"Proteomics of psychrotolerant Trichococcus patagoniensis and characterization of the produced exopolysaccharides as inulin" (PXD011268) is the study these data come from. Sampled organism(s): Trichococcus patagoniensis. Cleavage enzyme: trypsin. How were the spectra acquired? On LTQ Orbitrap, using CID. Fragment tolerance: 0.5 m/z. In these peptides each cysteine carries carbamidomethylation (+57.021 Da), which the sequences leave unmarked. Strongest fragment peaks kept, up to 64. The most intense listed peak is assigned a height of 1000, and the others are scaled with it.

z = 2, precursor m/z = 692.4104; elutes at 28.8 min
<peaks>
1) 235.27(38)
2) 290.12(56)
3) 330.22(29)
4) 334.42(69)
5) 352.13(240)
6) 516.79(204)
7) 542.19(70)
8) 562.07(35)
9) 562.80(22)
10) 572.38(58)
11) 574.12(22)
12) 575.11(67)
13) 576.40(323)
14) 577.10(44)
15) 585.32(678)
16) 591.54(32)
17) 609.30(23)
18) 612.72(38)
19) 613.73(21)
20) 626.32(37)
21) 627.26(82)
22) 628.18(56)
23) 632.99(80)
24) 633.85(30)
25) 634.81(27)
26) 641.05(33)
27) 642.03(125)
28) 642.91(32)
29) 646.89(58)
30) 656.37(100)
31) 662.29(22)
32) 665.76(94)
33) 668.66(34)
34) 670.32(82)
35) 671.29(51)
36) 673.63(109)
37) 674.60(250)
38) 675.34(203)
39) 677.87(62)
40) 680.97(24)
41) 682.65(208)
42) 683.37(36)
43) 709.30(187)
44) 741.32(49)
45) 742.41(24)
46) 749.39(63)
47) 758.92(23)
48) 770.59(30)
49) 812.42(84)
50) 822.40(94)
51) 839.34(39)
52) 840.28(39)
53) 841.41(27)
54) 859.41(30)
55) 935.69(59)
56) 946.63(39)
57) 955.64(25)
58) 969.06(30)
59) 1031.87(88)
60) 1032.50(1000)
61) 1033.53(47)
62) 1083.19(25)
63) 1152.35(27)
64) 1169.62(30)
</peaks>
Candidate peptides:
1) TLHPLIHGGLLGR	0.90
Formula: C63H106N20O15; Calculated monoisotopic mass: 1382.8147 Da; Bonds covered: 6 of 12; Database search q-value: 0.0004; From protein: Bifunctional purine biosynthesis protein PurH (purH, A0A2T5III6); Taxon: Trichococcus patagoniensis; Precursor neutral mass: 1382.806 Da
Ion assignments:
y10	1032.50
y11++	585.32
b3	352.13
y10++	516.79
b6	675.34
y7	709.30
y12++	642.03
y8	822.40
b7	812.42
y6	572.38
y10 isotope	1033.53
p-H2O++	683.37
y11	1169.62